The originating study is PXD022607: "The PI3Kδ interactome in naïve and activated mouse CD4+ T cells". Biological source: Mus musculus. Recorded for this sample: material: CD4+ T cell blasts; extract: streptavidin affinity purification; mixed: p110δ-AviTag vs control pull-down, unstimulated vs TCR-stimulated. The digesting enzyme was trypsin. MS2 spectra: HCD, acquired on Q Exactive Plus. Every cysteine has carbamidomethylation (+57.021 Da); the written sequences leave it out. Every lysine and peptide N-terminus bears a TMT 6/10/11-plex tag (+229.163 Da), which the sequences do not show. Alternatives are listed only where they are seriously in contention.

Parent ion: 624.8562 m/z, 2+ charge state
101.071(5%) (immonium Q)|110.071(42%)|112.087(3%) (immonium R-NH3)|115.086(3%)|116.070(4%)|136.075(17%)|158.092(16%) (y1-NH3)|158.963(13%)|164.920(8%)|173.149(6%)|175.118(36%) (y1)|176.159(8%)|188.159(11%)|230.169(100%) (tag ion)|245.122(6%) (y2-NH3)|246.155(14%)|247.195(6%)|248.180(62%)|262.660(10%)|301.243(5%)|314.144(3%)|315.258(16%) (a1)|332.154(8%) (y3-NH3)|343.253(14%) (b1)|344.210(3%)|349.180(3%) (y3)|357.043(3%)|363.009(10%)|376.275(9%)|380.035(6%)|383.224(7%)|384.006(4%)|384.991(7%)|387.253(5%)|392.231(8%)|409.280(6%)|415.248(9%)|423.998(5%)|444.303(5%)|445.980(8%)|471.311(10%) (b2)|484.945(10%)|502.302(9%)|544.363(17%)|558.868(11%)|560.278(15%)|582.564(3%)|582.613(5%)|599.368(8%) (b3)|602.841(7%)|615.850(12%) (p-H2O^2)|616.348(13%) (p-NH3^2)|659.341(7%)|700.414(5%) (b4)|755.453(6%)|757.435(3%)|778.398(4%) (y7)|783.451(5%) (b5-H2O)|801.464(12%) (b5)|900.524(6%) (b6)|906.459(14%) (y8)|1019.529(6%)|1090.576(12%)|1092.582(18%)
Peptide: LQQTTVSSR (firm)
Formula: C49[13C]4H94N15[15N]O18
Share of listed intensity explained: 40%
Order not fixed by the main ion series: none